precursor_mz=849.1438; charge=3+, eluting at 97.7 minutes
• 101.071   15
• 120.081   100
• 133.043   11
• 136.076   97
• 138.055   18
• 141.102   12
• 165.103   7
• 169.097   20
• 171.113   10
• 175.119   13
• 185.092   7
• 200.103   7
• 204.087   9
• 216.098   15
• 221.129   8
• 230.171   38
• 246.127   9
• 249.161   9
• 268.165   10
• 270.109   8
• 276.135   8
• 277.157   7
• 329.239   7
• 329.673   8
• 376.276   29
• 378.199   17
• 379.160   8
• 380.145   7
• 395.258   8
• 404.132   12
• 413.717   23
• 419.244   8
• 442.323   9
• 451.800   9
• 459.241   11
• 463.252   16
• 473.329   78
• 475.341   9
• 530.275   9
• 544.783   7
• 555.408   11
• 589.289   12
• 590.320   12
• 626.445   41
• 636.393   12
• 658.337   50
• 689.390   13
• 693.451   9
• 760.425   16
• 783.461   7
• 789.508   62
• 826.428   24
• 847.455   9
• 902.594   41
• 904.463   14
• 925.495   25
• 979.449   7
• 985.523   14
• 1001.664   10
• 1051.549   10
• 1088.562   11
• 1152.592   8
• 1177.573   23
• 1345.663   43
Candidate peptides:
1) (+229.16)-VLLAYLVAQPAPTSEELTSASR	90%
Modifications: a TMT 6/10/11-plex tag on the N-terminus | Formula: C111[13C]4H190N27[15N]O36 | Theoretical neutral mass: 2544.4002 Da | Precursor mass error: +3.7 ppm | Share of listed intensity explained: 35% | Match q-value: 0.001 | Observed mass: 2544.410 Da | Residues the ladder does not order: A8-Q9, P10-A11, P12-S21
Explained peaks: 136.076 -> Y immonium, 789.508 -> b5, 1345.663 -> y13, 626.445 -> b4, 902.594 -> b6, 230.171 -> whole tag, 1177.573 -> y11, 101.071 -> Q immonium, 175.119 -> y1, 589.289 -> y11^2+, 555.408 -> b3, 1001.664 -> b7, 442.323 -> b2, 329.239 -> b1

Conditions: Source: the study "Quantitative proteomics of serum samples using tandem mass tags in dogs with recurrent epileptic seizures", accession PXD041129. In terms of species, the sample is from Canis lupus. Serum proteomes of dogs were compared across four groups: healthy controls, idiopathic epilepsy with antiepileptic medication, idiopathic epilepsy without medication, and structural epilepsy. Samples were labeled with TMT six-plex and pooled with an internal standard. Proteolysis: trypsin. Data were collected on Q Exactive.